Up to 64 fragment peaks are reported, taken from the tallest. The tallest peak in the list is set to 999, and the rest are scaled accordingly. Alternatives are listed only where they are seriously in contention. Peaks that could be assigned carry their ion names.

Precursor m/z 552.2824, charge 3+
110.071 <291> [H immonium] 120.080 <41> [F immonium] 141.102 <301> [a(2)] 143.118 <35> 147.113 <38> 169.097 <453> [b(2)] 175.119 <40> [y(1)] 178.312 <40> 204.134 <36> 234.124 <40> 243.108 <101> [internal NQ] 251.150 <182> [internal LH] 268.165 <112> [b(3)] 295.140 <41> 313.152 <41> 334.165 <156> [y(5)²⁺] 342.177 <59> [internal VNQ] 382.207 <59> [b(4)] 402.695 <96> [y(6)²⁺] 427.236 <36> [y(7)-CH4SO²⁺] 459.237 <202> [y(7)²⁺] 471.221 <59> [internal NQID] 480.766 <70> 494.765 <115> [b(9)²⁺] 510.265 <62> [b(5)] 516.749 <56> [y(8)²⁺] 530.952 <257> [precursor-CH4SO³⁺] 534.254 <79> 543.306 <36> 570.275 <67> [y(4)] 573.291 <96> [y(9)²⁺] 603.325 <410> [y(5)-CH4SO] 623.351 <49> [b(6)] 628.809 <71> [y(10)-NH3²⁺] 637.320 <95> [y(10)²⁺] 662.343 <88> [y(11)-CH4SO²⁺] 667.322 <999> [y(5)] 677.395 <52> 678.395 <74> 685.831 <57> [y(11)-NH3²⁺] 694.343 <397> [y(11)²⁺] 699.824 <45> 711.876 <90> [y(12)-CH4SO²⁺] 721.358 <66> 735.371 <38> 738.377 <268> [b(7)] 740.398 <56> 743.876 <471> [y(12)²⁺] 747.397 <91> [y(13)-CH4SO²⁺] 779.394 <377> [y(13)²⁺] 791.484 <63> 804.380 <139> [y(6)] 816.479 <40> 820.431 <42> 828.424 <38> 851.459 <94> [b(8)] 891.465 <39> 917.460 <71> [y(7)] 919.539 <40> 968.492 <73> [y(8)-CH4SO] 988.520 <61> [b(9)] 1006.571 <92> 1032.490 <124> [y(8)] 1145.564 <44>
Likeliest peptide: PAVNQIDLHPFM(ox)TR
Confidence in the match: 99%
Not ruled out: none close
Calculated monoisotopic mass: 1653.8297 Da
Error: -2.6 ppm
Matched intensity: 85%
Neutral mass: 1653.825 Da
Peptide ends: one end was not made by the enzyme
Order not fixed by the main ion series: F11-T13

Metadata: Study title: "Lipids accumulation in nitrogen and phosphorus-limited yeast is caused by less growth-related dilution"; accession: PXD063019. Organisms in this study: Yarrowia lipolytica and Rhodotorula toruloides. Conditions of this sample: strain: IFO0880; material: cells; method: label-free data-dependent acquisition, Orbitrap Fusion Lumos. The protein sample was treated with trypsin for digestion. Acquired with HCD fragmentation.